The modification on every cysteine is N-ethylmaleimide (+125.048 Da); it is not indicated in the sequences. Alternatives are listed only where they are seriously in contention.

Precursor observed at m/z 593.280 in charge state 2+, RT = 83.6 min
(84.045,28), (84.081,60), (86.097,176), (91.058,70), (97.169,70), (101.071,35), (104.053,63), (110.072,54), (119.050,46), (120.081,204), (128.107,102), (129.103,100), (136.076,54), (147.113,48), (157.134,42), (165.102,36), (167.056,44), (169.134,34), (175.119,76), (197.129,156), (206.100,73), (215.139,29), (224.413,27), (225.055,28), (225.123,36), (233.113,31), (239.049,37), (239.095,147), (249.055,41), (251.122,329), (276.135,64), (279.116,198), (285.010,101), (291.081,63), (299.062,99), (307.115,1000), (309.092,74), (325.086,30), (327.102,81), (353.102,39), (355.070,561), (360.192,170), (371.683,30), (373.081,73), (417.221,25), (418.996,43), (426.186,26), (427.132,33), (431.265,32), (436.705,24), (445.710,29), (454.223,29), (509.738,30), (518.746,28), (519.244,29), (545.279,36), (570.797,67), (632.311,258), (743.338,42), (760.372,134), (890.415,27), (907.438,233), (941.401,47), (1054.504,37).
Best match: MFFQSQNQR
How sure: 99%
Could also be: none in contention
Modifications: none
Theoretical neutral mass: 1184.5397 Da
Intensity explained: 31%
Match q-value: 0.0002
Source protein: Nuclear pore complex protein Nup154 (Nup154, Q9V463)
Position in protein: 529-537
Protein's organism: Drosophila melanogaster
Measured neutral mass: 1184.545 Da
Order taken from the database: N7-Q8
Interpreted peaks:
- 84.045: immonium Q-17
- 101.071: immonium Q
- 104.053: immonium M
- 120.081: immonium F
- 175.119: y1
- 251.122: a2
- 279.116: b2
- 371.683: y6-18(2+)
- 417.221: y3
- 426.186: b3
- 445.710: y7-17(2+)
- 454.223: y7(2+)
- 519.244: y8-17(2+)
- 545.279: y4
- 632.311: y5
- 743.338: y6-17
- 760.372: y6
- 890.415: y7-17
- 907.438: y7
- 1054.504: y8

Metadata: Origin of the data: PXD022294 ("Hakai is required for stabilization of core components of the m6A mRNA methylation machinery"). Sample organism: Drosophila melanogaster. Sample conditions: strain: S2R+; material: cells; genotype: control knockdown (lacZ dsRNA). The digesting enzyme was trypsin. The fragmentation method was HCD, and the measurements were made on Q Exactive Plus.